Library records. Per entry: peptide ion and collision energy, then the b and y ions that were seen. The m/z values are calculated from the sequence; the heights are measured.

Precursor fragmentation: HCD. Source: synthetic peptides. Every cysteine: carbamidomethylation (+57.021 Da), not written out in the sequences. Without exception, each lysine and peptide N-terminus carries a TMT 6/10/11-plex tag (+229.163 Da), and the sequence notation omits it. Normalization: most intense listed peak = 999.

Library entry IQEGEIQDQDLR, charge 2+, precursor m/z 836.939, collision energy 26
175.12	100	y1
288.20	999	y2
343.25	210	b1
403.23	20	y3
471.31	90	b2
531.29	400	y4
600.36	140	b3
646.32	30	y5
657.38	20	b4
774.37	30	y6
786.42	120	b5
887.46	60	y7
899.50	100	b6
1016.50	10	y8
1027.56	60	b7
1073.52	120	y9
1142.59	310	b8
1202.56	50	y10
1270.65	20	b9
1330.62	120	y11
1385.67	480	b10
1498.76	40	b11

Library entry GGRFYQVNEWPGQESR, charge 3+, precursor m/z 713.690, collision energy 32
175.12	220	y1
250.66	70	b3^2
262.15	629	y2
324.19	30	b4^2
337.17	150	y6^2
391.19	40	y3
405.73	40	b5^2
430.21	30	y7^2
469.76	120	b6^2
519.29	80	b7^2
576.31	210	b8^2
640.83	869	b9^2
673.33	999	y6
733.87	460	b10^2
782.40	30	b11^2
810.45	20	b5
810.91	110	b12^2
859.41	330	y7
874.94	100	b13^2
938.50	40	b6
939.46	250	b14^2
982.98	90	b15^2
988.45	80	y8
1037.57	20	b7
1102.49	180	y9
1151.62	20	b8
1201.56	70	y10
1280.66	140	b9
1466.74	80	b10

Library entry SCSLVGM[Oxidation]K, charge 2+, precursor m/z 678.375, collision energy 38
317.20	360	b1
376.28	539	y1
477.23	310	b2
523.31	40	y2
564.26	480	b3
580.33	160	y3
677.35	999	b4
679.40	90	y4
776.42	809	b5
833.44	320	b6

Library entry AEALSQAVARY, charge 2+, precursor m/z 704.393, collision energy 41
182.08	40	y1
301.21	410	b1
338.18	100	y2
409.22	120	y3
430.25	689	b2
501.29	999	b3
508.29	80	y4
579.32	100	y5
613.86	90	b10^2
614.37	789	b4
701.40	400	b5
707.38	60	y6
794.42	150	y7
829.46	390	b6
900.50	430	b7
907.50	80	y8
978.54	220	y9
999.57	90	b8
1070.60	90	b9
1107.58	120	y10